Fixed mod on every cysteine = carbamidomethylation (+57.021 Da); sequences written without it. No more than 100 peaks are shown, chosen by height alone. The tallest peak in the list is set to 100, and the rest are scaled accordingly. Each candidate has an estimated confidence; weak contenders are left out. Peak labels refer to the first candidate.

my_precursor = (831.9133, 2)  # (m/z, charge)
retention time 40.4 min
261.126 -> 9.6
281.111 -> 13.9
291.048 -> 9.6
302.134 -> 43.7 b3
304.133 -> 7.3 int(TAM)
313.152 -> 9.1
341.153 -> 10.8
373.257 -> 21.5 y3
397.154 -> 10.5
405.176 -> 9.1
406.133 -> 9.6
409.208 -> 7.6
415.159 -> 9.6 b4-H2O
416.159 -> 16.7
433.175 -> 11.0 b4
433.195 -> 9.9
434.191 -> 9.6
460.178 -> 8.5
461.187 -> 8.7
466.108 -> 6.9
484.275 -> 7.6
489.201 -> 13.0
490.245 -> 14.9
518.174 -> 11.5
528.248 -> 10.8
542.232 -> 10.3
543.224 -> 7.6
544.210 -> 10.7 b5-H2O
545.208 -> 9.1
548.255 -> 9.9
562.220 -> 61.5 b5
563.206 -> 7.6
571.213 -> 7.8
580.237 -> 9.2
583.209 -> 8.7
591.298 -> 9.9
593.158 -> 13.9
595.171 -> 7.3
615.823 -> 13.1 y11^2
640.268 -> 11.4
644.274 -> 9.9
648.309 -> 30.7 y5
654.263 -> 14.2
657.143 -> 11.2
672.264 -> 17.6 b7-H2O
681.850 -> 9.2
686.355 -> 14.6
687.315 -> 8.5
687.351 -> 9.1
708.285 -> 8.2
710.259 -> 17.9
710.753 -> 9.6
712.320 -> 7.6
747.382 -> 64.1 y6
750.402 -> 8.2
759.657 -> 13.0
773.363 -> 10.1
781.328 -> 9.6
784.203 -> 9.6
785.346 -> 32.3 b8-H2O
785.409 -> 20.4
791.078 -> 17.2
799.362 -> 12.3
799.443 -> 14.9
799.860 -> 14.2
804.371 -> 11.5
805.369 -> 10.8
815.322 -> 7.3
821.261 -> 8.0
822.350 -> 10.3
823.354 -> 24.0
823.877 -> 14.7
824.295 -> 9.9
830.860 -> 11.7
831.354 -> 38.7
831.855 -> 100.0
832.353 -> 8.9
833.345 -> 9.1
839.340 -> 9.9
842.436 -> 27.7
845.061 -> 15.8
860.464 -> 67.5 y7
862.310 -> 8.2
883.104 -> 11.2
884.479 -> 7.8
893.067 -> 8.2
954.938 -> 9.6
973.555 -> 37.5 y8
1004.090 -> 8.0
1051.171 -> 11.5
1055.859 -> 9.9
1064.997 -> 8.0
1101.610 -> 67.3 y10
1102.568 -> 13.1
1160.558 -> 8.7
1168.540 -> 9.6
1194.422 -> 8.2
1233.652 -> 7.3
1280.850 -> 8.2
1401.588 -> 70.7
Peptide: ETAMEGAIIVCDVVR 99%
Mods: only the fixed ones
Formula: C69H119N19O24S2
Error: +0.2 ppm
Explained intensity: 31%
Backbone bonds with an ion: 8 of 14
Residues the ladder does not order: E1-A3, G6-A7, C11-D12, V13-R15

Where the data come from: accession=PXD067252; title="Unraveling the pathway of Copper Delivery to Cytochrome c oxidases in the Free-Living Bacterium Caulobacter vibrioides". The sample was taken from Caulobacter vibrioides NA1000. Experimental condition: strain: NA1000; material: whole cells. The protein sample was treated with trypsin for digestion. Instrument: timsTOF Pro.